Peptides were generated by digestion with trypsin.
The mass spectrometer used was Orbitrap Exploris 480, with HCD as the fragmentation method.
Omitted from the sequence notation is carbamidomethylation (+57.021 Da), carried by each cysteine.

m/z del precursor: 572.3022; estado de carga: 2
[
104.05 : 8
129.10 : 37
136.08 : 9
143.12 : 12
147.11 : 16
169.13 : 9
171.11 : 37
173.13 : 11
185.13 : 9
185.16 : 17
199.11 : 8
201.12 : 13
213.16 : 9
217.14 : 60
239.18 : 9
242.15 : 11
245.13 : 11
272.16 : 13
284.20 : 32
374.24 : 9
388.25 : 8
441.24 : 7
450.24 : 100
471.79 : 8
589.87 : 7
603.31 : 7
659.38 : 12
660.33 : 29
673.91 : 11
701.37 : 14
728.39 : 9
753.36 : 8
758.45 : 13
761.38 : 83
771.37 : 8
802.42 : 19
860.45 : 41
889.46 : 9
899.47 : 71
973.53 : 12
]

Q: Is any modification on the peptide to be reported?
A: No.

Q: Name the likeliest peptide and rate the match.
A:
#1 MLPTWRPDK (confidence 0.99)

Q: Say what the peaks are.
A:
104.05 → imm M
129.10 → y1-18
147.11 → y1
217.14 → a2
245.13 → b2
441.24 → y7-18^2+
450.24 → y7^2+
701.37 → y5
753.36 → int PTWRPD
802.42 → y6
899.47 → y7
Probable second peptide in the scan: VAIVTGGGDGIGK (2+, m/z 572.33): b2 171.11, b3 284.20, y4 374.24, y7 603.31, y8 660.33, y9 761.38, y10 860.45, y11 973.53